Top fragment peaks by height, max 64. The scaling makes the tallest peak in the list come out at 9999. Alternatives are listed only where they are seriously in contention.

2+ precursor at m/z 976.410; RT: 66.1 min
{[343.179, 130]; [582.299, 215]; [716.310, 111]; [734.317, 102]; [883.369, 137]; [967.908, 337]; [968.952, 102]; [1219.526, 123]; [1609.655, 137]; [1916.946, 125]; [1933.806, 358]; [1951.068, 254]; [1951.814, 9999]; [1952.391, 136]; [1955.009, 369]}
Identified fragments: 343.179 [b3]; 582.299 [y4]; 716.310 [b6-H2O]; 734.317 [b6]; 883.369 [y14^2+]; 967.908 [parent-NH3^2+]; 1609.655 [y12]; 1951.814 [parent]
Likeliest peptide: WGVFDEYNDDEPFYR (0.90)
Mods: none
Chemical formula: C91H114N20O29
Calculated mass: 1950.8061 Da
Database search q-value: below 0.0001
Protein: Calcium-activated chloride channel regulator 1 (CLCA4, Q3SYU0)
Neutral mass: 1950.805 Da
Residues whose order the peaks leave open: G2-V3, F4-E6, Y7-E11, P12-R15

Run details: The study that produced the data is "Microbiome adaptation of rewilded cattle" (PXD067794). Sample source (organism): Bos taurus. Recorded for this sample: material: feces; setting: rewilded free-ranging herd, forest and coastal foraging; extract: microbial cell protein, in-gel tryptic digest. Enzymatic digestion was performed using trypsin. Instrument = timsTOF Pro.